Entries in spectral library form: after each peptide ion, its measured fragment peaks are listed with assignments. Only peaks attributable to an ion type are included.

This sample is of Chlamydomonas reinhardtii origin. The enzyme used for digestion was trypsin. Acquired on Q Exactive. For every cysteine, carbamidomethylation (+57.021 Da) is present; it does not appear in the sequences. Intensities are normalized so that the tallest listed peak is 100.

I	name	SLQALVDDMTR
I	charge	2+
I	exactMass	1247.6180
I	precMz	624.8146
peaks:
> 400.22,16 "b4"
> 516.26,19 "y9-NH3^2+"
> 522.24,37 "y4"
> 637.27,57 "y5"
> 736.33,93 "y6"
> 849.42,31 "y7"
> 920.45,100 "y8"
> 1030.49,9 "y9-H2O"
> 1048.52,11 "y9"
Posterior probability: 0.99

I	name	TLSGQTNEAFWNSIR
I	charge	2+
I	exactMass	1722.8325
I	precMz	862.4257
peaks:
> 375.23,80 "y3"
> 459.26,13 "a5"
> 487.26,22 "b5"
> 489.28,45 "y4"
> 588.29,39 "b6"
> 658.34,26 "y5-NH3"
> 675.36,38 "y5"
> 746.35,27 "y13-H2O^2+"
> 822.43,25 "y6"
> 893.48,34 "y7"
> 1022.51,27 "y8"
> 1032.45,12 "b10-NH3"
> 1136.54,42 "y9"
> 1237.60,100 "y10"
> 1365.66,15 "y11"
Posterior probability: 0.99

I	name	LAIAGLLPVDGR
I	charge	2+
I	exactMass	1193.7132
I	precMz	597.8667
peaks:
> 256.16,3 "AIA internal"
> 298.21,12 "b3"
> 426.27,9 "b5"
> 539.36,19 "b6"
> 543.29,89 "y5"
> 656.37,41 "y6"
> 826.48,100 "y8"
> 897.51,58 "y9"
> 898.52,61 "y9 isotope"
> 1010.60,5 "y10"
Posterior probability: 0.99